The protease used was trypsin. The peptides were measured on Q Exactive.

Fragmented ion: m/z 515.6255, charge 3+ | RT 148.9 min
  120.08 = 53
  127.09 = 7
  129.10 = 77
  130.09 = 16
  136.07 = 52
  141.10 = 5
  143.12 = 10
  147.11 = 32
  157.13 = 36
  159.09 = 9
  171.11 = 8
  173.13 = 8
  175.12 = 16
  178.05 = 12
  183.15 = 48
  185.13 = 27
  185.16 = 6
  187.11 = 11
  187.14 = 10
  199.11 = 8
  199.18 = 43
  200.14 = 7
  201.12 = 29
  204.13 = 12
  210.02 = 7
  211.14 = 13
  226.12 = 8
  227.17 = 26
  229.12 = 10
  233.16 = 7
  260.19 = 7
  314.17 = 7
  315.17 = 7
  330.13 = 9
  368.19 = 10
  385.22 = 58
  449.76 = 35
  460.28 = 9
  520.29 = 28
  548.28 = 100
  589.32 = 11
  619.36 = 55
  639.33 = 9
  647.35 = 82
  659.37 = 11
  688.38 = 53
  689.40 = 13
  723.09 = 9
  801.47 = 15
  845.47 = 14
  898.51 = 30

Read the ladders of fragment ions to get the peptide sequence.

The 3+ precursor at m/z 515.6255 corresponds to a neutral mass of 1543.855 Da.

y fragments, read from the C-terminus, starting with one water and one proton (19.018):
y1 147.11: +128.09 = K
y2 260.19: +113.08 = L/I
y4 460.28: +200.09 = a gap that fits A + E (order open)
y5 589.32: +129.04 = E
y6 688.38: +99.06 = V
y7 801.47: +113.09 = L/I
y8 898.51: +97.04 = P
MH+ exceeds the last y ion by 646.35, corresponding to an open gap

b series, reading in from the N-terminus, initial value a proton (1.007):
b? 385.22: +384.21 = an open gap
b? 548.28: +163.06 = Y
b? 647.35: +99.07 = V

Partial sequence: [384.21]YVPLVE[200.09]LK. L stands for leucine or isoleucine, which have the same mass.

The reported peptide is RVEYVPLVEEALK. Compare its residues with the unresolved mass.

RVE accounts for the 384.21 gap (calc. 384.212).
EA accounts for the 200.09 gap (calc. 200.080).
Peptide mass: 1543.861 Da (calculated).

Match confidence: 99%
Interpreted peaks:
mz,ion
120.08,b2-NH3^2
129.10,y1-H2O
130.09,y1-NH3
136.07,imm. Y
147.11,y1
157.13,internal-AL-CO
183.15,internal-PL-CO
185.13,internal-AL
201.12,internal-VE-CO
211.14,internal-PL
229.12,internal-VE
260.19,y2
314.17,internal-EAL
330.13,internal-EEA
368.19,b3-NH3
385.22,b3
449.76,y8^2
460.28,y4
520.29,a4
548.28,b4
589.32,y5
619.36,a5
639.33,internal-PLVEEA
647.35,b5
688.38,y6
801.47,y7
898.51,y8